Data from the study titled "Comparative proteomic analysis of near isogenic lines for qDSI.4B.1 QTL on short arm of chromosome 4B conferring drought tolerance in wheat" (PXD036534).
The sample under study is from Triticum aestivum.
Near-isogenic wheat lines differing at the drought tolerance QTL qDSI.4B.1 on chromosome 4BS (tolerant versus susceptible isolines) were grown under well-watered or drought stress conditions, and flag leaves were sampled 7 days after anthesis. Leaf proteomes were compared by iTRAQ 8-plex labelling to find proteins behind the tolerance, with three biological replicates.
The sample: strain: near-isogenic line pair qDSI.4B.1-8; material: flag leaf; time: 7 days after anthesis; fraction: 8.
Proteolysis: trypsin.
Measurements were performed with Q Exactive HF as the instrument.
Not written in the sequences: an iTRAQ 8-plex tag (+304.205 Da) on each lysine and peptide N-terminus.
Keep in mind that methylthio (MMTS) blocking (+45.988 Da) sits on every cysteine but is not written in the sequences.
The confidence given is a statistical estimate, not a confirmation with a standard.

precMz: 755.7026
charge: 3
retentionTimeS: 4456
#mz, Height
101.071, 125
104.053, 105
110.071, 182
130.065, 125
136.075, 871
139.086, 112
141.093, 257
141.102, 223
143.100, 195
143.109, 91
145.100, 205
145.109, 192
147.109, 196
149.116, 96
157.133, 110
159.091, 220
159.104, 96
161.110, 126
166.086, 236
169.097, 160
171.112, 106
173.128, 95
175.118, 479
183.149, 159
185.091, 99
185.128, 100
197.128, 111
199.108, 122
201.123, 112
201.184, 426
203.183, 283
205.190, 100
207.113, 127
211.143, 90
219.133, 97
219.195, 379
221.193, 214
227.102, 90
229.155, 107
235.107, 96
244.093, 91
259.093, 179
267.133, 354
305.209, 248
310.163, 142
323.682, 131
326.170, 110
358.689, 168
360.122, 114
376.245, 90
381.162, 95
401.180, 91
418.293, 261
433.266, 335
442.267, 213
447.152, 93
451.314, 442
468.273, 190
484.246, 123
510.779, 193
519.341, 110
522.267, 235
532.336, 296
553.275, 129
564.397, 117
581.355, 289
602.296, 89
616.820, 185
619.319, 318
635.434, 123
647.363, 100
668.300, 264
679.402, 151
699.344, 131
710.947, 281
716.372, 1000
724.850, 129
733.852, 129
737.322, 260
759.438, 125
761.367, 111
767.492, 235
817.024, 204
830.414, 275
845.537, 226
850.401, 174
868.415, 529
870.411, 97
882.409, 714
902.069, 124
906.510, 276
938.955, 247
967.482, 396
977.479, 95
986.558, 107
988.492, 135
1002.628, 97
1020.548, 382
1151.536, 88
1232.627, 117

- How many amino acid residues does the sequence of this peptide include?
  It has 17 residues.

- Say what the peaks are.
  175.118  y1 +R
522.267  y4 +PSY
619.319  y5 +P
310.163  y5^2+
716.372  y6 +P
358.689  y6^2+
830.414  y7 +N
977.479  y8 +F
1151.536  y10 +SS
699.344  y12^2+ +VF
553.275  b2 +CV
668.300  b3 +D
868.415  b5 +SI
967.482  b6 +V
602.296  y5-17
737.322  b4-18
850.401  b5-18
136.075  imm Y
305.209  cleaved tag

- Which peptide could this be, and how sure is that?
  CVDSIVFSSFNPPPSYR - 99%